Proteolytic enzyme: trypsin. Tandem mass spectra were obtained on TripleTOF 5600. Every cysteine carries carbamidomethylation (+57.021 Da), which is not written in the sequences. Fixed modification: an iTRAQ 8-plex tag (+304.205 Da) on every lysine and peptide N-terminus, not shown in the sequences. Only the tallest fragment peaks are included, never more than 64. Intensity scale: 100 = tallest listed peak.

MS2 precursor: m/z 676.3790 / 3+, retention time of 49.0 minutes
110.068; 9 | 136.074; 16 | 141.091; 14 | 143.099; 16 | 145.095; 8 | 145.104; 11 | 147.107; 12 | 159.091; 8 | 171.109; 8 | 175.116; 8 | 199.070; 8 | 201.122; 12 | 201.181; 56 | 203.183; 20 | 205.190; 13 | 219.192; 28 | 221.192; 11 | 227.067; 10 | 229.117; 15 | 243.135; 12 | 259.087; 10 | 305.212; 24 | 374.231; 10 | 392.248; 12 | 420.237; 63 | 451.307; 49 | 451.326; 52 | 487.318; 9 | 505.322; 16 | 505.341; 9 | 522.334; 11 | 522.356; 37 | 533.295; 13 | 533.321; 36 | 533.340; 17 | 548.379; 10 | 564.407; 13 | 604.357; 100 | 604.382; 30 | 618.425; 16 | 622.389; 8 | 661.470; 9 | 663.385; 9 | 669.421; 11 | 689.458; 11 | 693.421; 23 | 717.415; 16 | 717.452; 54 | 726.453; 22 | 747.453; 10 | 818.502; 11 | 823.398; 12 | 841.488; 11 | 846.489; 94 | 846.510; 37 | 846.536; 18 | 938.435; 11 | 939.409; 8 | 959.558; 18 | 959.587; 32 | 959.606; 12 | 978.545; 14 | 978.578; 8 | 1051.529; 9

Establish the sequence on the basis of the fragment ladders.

With a charge of 3+, the precursor at m/z 676.3790 amounts to 2026.115 Da as a neutral molecule.

From the C-terminus, the y series, with water plus one proton (19.018) as its origin:
y1 451.326: +432.308 = K(+304.21)
y2 522.356: +71.030 = A
y3 669.421: +147.065 = F
y4 726.453: +57.032 = G
How far from the last y ion to MH+? 1300.67 = a gap of unknown composition

b series, N-terminal end first, starting from the mass of a proton (1.007):
b1 420.237: +419.230 = D with the terminal +304.21
b2 533.321: +113.084 = L/I
b3 604.357: +71.036 = A
b4 717.452: +113.095 = L/I
b5 846.489: +129.037 = E
b6 959.558: +113.069 = L/I

b 959.558 plus y 726.453 differs from the neutral mass plus two protons by 342.12 = a gap of unknown composition

Putting the steps together: DLALEL[342.12]GFAK. This is not a full sequence. I and L are not distinguished.

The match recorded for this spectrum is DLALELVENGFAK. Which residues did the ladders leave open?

342.12: VEN, 342.154 by calculation
Its calculated mass is 2026.156 Da, and the precursor gives 2026.115.

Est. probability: 99%
Assigned peaks: 451.326 is y1, 522.356 is y2, 669.421 is y3, 726.453 is y4, 420.237 is b1, 533.321 is b2, 604.357 is b3, 717.452 is b4, 846.489 is b5, 959.558 is b6, 392.248 is a1, 505.322 is a2, 305.212 is whole tag